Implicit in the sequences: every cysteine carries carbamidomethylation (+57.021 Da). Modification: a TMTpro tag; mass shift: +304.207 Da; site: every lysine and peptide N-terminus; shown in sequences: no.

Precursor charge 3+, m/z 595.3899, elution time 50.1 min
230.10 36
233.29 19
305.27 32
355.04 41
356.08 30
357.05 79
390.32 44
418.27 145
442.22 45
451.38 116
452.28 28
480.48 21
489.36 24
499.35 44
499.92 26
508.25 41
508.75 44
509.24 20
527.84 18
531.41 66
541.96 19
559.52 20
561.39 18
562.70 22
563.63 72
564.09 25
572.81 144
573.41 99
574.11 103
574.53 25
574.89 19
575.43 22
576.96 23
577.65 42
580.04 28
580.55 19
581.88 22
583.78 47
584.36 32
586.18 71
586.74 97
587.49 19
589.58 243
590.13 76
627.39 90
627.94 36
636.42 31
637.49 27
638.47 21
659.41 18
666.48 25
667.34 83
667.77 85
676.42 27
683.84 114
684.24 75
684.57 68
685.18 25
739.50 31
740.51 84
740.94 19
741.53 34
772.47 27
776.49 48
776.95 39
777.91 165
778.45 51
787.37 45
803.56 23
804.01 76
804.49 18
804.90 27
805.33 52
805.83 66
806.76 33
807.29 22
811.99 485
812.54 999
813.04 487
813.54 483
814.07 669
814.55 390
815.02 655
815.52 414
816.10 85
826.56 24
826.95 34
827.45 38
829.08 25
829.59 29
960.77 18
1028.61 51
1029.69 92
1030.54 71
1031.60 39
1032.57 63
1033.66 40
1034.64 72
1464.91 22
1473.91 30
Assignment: LLQQNKK (confidence 65%) / IIQQNKK (confidence 25%)
Marked peaks (best match): 390.32 -> a1 | 418.27 -> b1 | 451.38 -> y1 or b5 2+ | 531.41 -> b2 | 589.58 -> p-H2O 3+ | 627.39 -> y5 2+ | 659.41 -> b3 | 667.77 -> b6 2+ | 683.84 -> y6 2+ | 787.37 -> b4

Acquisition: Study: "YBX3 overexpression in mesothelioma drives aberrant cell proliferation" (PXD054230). The sample under study is from Homo sapiens. The sample: material: cultured cells; mixed conditions: mesothelioma patient-derived cell lines 7T, 8T, 13T and healthy primary control cells. Protein digestion was performed with trypsin. How were the spectra acquired? On Orbitrap Fusion Lumos, using CID. Fragment masses are of low resolution, good to about 0.5 m/z.